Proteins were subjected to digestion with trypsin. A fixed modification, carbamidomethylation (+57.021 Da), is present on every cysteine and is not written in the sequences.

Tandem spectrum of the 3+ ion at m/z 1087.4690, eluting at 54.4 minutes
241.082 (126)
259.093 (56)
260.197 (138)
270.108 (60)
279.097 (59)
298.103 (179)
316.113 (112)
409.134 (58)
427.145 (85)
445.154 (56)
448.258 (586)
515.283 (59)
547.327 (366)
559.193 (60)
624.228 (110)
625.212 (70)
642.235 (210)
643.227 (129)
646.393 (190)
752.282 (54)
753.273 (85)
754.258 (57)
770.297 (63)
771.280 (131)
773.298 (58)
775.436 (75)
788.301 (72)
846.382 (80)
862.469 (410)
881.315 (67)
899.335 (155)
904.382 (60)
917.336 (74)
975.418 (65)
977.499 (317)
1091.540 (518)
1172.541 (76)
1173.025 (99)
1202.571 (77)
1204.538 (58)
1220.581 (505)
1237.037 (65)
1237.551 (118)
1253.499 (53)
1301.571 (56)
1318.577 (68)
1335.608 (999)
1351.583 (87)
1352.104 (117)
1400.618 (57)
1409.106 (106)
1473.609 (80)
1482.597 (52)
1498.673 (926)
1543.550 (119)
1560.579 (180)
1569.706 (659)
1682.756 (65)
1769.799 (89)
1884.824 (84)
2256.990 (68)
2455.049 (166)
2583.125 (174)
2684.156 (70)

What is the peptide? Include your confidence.
1. EGEENTQESDEKDSLAYDENDSEVVGMIK, probability 98%

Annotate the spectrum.
260.197 y2 | 448.258 y4 | 547.327 y5 | 646.393 y6 | 775.436 y7 | 862.469 y8 | 977.499 y9 | 1091.540 y10 | 1220.581 y11 | 1335.608 y12 | 1498.673 y13 | 1569.706 y14 | 1769.799 y16 | 1884.824 y17 | 2256.990 y20 | 1172.541 y21++ | 1237.037 y22++ | 1351.583 y24++ | 316.113 b3 | 445.154 b4 | 559.193 b5 | 788.301 b7 | 917.336 b8 | 1202.571 y11-H2O | 1318.577 y12-NH3 | 2455.049 y22-H2O | 2583.125 y23-H2O | 2684.156 y24-H2O | 298.103 b3-H2O | 427.145 b4-H2O | 642.235 b6-H2O | 643.227 b6-NH3 | 770.297 b7-H2O | 771.280 b7-NH3 | 899.335 b8-H2O | 1560.579 b14-H2O | 241.082 internal EE-H2O | 259.093 internal EE | 279.097 internal YD

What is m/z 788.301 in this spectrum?
That's b7 at m/z 788.301, in other words the first 7 residues (EGEENTQ), charge 1+.

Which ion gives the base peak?
The identity of the m/z 1335.608 peak is y12: the last 12 residues (DENDSEVVGMIK), charge 1+.

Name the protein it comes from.
Scaffold protein Nfu/NifU N-terminal domain-containing protein (SMACR_02461, A0A8S8ZTI5), residues 154 to 182.

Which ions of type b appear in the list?
b3, b4, b5, b7 and b8.